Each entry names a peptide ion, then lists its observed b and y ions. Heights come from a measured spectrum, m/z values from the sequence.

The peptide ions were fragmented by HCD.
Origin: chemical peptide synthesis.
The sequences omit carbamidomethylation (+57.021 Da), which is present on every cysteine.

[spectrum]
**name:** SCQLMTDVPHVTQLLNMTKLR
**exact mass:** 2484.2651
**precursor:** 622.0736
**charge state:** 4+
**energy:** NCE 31
175.119/16 <y_1>
248.070/55 <b_2>
288.203/5 <y_2>
324.697/4 <y_5^2+>
376.129/29 <b_3>
381.718/5 <y_6^2+>
416.298/8 <y_3>
438.260/7 <y_7^2+>
485.282/9 <y_12^3+>
489.213/15 <b_4>
517.346/18 <y_4>
517.633/23 <y_13^3+>
550.656/5 <y_14^3+>
558.832/2 <y_9^2+>
588.998/2 <y_15^3+>
609.355/9 <y_10^2+>
620.253/3 <b_5>
622.680/22 <y_16^3+>
648.386/18 <y_5>
658.890/10 <y_11^2+>
666.361/17 <y_17^3+>
704.055/3 <y_18^3+>
727.419/20 <y_12^2+>
762.429/48 <y_6>
775.945/100 <y_13^2+>
825.480/15 <y_14^2+>
875.513/19 <y_7>
882.993/19 <y_15^2+>
933.517/32 <y_16^2+>
988.597/6 <y_8>
999.037/18 <y_17^2+>
1116.656/6 <y_9>
1217.703/15 <y_10>
1316.772/8 <y_11>
1453.831/2 <y_12>
1550.884/3 <y_13>

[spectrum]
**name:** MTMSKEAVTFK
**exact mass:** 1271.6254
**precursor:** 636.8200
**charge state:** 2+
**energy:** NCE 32
147.113/65 <y_1>
233.095/80 <b_2>
294.181/50 <y_2>
364.136/6 <b_3>
395.229/47 <y_3>
411.740/8 <y_7^2+>
451.168/9 <b_4>
455.256/26 <y_8^2+>
494.297/13 <y_4>
520.776/68 <y_9^2+>
565.334/31 <y_5>
571.300/63 <y_10^2+>
694.377/53 <y_6>
708.305/9 <b_6>
822.472/35 <y_7>
878.411/15 <b_8>
909.504/100 <y_8>
979.459/9 <b_9>
1040.544/76 <y_9>
1141.592/30 <y_10>

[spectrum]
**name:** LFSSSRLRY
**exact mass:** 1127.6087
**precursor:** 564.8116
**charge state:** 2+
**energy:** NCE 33
182.081/60 <y_1>
261.160/60 <b_2>
348.192/9 <b_3>
391.219/12 <y_6^2+>
434.735/13 <y_7^2+>
451.266/11 <y_3>
474.275/100 <b_8^2+>
508.270/45 <y_8^2+>
678.357/10 <b_6>
781.432/12 <y_6>
791.441/10 <b_7>
868.464/27 <y_7>

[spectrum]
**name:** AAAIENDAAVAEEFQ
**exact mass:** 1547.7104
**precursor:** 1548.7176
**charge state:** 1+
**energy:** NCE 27
147.076/3 <y_1>
214.119/3 <b_3>
294.145/8 <y_2>
327.203/6 <b_4>
423.187/4 <y_3>
456.245/8 <b_5>
552.230/5 <y_4>
570.288/10 <b_6>
623.267/10 <y_5>
685.315/35 <b_7>
722.336/18 <y_6>
756.352/52 <b_8>
793.373/20 <y_7>
827.389/99 <b_9>
864.410/10 <y_8>
926.458/100 <b_10>
997.495/43 <b_11>
1093.480/6 <y_10>
1126.537/29 <b_12>
1222.522/5 <y_11>
1255.580/31 <b_13>
1335.606/2 <y_12>
1402.649/15 <b_14>
1406.643/2 <y_13>

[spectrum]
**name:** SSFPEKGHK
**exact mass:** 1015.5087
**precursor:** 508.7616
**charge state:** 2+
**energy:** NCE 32
147.113/13 <y_1>
175.071/13 <b_2>
284.172/4 <y_2>
299.669/1 <y_5^2+>
322.140/2 <b_3>
341.193/11 <y_3>
348.195/38 <y_6^2+>
421.730/28 <y_7^2+>
435.709/1 <b_8^2+>
465.246/4 <y_8^2+>
469.288/13 <y_4>
548.235/1 <b_5>
598.331/8 <y_5>
676.330/1 <b_6>
695.383/100 <y_6>
733.352/2 <b_7>
842.452/13 <y_7>
870.410/5 <b_8>
929.484/1 <y_8>

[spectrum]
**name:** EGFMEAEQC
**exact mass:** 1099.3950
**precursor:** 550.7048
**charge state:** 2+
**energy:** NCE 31
179.048/100 <y_1>
187.071/10 <b_2>
307.107/23 <y_2>
334.140/25 <b_3>
465.180/5 <b_4>
507.187/4 <y_4>
594.223/5 <b_5>
665.260/8 <b_6>
794.303/4 <b_7>

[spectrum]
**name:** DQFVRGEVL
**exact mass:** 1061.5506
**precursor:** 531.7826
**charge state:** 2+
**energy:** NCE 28
132.102/34 <y_1>
231.170/18 <y_2>
244.093/50 <b_2>
391.161/8 <b_3>
416.701/12 <b_7^2+>
466.235/4 <b_8^2+>
490.230/1 <b_4>
573.336/16 <y_5>
646.331/5 <b_5>
672.404/27 <y_6>
703.352/2 <b_6>
819.472/100 <y_7>
832.395/67 <b_7>
931.463/44 <b_8>

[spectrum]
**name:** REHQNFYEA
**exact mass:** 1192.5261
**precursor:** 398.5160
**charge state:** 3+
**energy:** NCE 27
219.098/1 <y_2>
276.138/8 <b_4^2+>
286.151/2 <b_2>
333.159/100 <b_5^2+>
406.694/75 <b_6^2+>
423.210/9 <b_3>
488.225/8 <b_7^2+>
551.268/6 <b_4>
552.747/3 <b_8^2+>
665.311/17 <b_5>
812.380/20 <b_6>
975.443/2 <b_7>